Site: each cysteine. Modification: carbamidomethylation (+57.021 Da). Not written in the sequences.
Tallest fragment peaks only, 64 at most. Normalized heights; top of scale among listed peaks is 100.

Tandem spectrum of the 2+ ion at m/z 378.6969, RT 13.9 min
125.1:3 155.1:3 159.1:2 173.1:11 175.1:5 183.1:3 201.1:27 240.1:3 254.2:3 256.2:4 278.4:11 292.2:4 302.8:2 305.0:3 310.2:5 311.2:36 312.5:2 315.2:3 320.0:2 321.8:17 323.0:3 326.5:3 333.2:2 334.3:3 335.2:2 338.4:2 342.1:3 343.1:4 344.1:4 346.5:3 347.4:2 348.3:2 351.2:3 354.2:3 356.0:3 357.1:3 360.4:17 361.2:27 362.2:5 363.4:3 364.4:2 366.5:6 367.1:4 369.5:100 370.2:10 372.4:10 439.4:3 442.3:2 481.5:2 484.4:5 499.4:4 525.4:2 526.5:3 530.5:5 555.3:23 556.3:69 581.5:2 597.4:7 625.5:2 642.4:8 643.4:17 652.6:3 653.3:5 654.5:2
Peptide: LSGGGEAR[+10.0083] (99%)
PTMs: a heavy SILAC label on R8 | Monoisotopic mass: 755.3801 Da | Error: -1.2 ppm | Matched intensity: 52% | Bond coverage: 6 of 7 | Protein: MutT/nudix family protein (NWMN_1571, A0A0H3KGZ4) | Residues whose order the peaks leave open: A7-R8
Interpreted peaks:
125.1 3 n/a
155.1 3 n/a
159.1 2 n/a
173.1 11 a2
175.1 5 n/a
183.1 3 b2-H2O
201.1 27 b2
240.1 3 b3-H2O
254.2 3 n/a
256.2 4 y2
278.4 11 n/a
292.2 4 n/a
302.8 2 n/a
305.0 3 n/a
310.2 5 n/a
311.2 36 n/a
312.5 2 n/a
315.2 3 b4
320.0 2 n/a
321.8 17 n/a
323.0 3 n/a
326.5 3 n/a
333.2 2 n/a
334.3 3 n/a
335.2 2 n/a
338.4 2 n/a
342.1 3 n/a
343.1 4 n/a
344.1 4 n/a
346.5 3 n/a
347.4 2 n/a
348.3 2 n/a
351.2 3 n/a
354.2 3 b5-H2O
356.0 3 n/a
357.1 3 n/a
360.4 17 n/a
361.2 27 n/a
362.2 5 n/a
363.4 3 n/a
364.4 2 n/a
366.5 6 n/a
367.1 4 n/a
369.5 100 p-H2O^2+
370.2 10 n/a
372.4 10 b5
439.4 3 n/a
442.3 2 y4
481.5 2 n/a
484.4 5 n/a
499.4 4 y5
525.4 2 n/a
526.5 3 n/a
530.5 5 n/a
555.3 23 b7-NH3
556.3 69 y6
581.5 2 n/a
597.4 7 n/a
625.5 2 n/a
642.4 8 n/a
643.4 17 y7
652.6 3 n/a
653.3 5 n/a
654.5 2 n/a

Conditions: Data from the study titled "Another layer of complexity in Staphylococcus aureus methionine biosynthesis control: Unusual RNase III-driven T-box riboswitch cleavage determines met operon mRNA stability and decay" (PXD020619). Organism(s): Staphylococcus aureus subsp. aureus str. Newman. The peptides result from digestion with trypsin. Ions fragmented via CID. Expect fragment mass errors of up to 0.5 m/z.